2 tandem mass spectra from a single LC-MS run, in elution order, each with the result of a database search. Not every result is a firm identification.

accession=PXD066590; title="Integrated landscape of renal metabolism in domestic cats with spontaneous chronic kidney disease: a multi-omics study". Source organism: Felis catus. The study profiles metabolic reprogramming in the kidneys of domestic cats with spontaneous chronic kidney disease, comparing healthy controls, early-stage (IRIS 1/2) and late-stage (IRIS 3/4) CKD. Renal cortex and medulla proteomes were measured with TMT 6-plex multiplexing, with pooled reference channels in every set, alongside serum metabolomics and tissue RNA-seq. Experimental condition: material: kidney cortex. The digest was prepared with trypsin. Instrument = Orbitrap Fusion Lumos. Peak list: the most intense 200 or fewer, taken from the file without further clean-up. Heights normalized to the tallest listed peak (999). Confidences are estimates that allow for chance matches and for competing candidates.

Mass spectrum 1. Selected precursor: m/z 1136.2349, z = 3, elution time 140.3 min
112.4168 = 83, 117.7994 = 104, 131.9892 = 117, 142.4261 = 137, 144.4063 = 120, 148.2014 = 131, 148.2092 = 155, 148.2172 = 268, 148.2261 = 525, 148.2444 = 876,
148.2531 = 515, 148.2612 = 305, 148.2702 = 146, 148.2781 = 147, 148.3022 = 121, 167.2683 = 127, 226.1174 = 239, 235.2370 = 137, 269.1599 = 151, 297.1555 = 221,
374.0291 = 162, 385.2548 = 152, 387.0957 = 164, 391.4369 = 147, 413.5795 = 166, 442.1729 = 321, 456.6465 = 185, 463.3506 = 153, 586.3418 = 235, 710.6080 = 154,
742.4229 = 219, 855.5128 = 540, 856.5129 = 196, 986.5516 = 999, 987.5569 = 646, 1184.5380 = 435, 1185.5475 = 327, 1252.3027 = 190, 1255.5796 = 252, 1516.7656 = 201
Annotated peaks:
m/z 385.25: y3
m/z 1184.54: y10
m/z 1255.58: y11
m/z 586.34: b3
m/z 742.42: b5
m/z 855.51: b6
m/z 986.55: b7
m/z 226.12: internal-PGA
m/z 297.16: internal-PGAA
m/z 856.51: b6 M+1
m/z 987.56: b7 M+1
m/z 1185.55: y10 M+1
Best candidate: [+229.1629]-IQDVGLMPM[+15.9949]GGTVPGAAPAAAAPEEAEEDIPR picked at isotope +1 35%; alternatively [+229.1629]-IQDVGLMPMGGTVP[+15.9949]GAAPAAAAPEEAEEDIPR picked at isotope +1 25%
Precursor neutral mass: 3405.683 Da (M+1 peak)

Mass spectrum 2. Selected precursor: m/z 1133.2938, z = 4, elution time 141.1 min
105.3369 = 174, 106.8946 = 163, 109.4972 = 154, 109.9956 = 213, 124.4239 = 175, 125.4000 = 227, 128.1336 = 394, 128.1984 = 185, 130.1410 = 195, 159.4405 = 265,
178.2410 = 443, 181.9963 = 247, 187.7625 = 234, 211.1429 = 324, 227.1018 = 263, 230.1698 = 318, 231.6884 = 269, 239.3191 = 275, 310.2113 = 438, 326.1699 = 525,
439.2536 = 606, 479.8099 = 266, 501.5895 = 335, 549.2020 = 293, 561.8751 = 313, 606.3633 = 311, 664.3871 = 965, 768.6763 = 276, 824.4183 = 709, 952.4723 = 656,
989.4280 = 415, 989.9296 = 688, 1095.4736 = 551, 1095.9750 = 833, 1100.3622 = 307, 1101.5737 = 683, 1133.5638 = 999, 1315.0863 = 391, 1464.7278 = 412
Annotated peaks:
m/z 606.36: y3
m/z 989.43: y14++
m/z 1095.47: y16++
m/z 664.39: b4
m/z 824.42: b5
m/z 952.47: b6
m/z 1464.73: b11
m/z 310.21: internal-LVP
m/z 326.17: internal-VEP
m/z 439.25: internal-PIVE
m/z 230.17: whole tag
m/z 128.13: reporter ion
m/z 130.14: reporter ion
m/z 989.93: y14++ M+1
m/z 1095.98: y16++ M+1
Best candidate: [+229.1629]-YASIC[+57.0215]QQN[+0.9840]GLVPIVEPEVLPDGDHDMEHC[+57.0215]QYVTEK[+229.1629] 55%
Precursor neutral mass: 4529.146 Da